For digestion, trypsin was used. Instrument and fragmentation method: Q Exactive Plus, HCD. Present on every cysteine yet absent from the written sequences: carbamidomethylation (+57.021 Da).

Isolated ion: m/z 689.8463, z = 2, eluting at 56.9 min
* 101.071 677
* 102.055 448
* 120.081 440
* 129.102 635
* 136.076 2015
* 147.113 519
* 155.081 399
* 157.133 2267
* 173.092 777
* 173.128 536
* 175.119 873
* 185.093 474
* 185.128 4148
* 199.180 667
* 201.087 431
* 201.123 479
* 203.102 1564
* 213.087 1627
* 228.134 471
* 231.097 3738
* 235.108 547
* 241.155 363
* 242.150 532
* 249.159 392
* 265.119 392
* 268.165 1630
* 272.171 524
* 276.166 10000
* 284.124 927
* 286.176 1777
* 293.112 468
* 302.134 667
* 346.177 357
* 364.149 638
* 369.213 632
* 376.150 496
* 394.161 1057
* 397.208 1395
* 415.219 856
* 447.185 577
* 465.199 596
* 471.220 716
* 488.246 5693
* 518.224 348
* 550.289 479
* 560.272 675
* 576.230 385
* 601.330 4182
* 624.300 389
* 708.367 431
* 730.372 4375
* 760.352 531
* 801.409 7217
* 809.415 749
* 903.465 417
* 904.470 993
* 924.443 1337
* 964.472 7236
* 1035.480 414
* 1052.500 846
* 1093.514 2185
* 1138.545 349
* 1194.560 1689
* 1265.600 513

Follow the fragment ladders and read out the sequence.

The neutral mass calculated from the precursor m/z 689.8463 and charge 2+ is 1377.678 Da.

The y ladder begins at 19.018 (water plus a proton) and is read from the C-terminus:
y1 175.119: +156.101 = R
y2 276.166: +101.047 = T
y4 488.246: +212.080 = possibly D + P (order not shown)
y5 601.330: +113.084 = L/I
y6 730.372: +129.042 = E
y7 801.409: +71.037 = A
y8 964.472: +163.063 = Y
y9 1093.514: +129.042 = E
y10 1194.560: +101.046 = T
y11 1265.600: +71.040 = A
Remaining mass between the last y ion and MH+: 113.09 = L/I

b ladder (N-terminus first), start = proton (1.007):
b2 185.128: +184.121 = possibly A + L/I (order not shown)
b3 286.176: +101.048 = T
b4 415.219: +129.043 = E

The steps fix LATEYAEL{212.080}TR, where a mass stands for residues that they leave open. L = Leu or Ile.

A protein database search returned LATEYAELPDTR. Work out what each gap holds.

PD weighs 212.080, for the gap of 212.080.
The whole peptide comes to 1377.678 Da, against 1377.678 measured.

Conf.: 0.99
Interpreted peaks: y1 (175.119) | y2 (276.166) | y4 (488.246) | y5 (601.330) | y6 (730.372) | y7 (801.409) | y8 (964.472) | y9 (1093.514) | y10 (1194.560) | y11 (1265.600) | b2 (185.128) | b3 (286.176) | b4 (415.219) | y4-17 (471.220) | y11-18^2 (624.300) | b3-18 (268.165) | b4-18 (397.208) | b5-18 (560.272) | b7-18 (760.352) | a2 (157.133) | AT-18 internal (155.081) | AT internal (173.092) | PD-28 internal (185.093) | AE internal (201.087) | TE-28 internal (203.102) | PD internal (213.087) | TE internal (231.097) | YA internal (235.108) | EY-28 internal (265.119) | ATE-18 internal (284.124) | EY internal (293.112) | ATE internal (302.134) | EYA internal (364.149) | TEY-18 internal (376.150) | TEY internal (394.161) | ATEY internal (465.199) | imm(E) (102.055) | imm(Y) (136.076)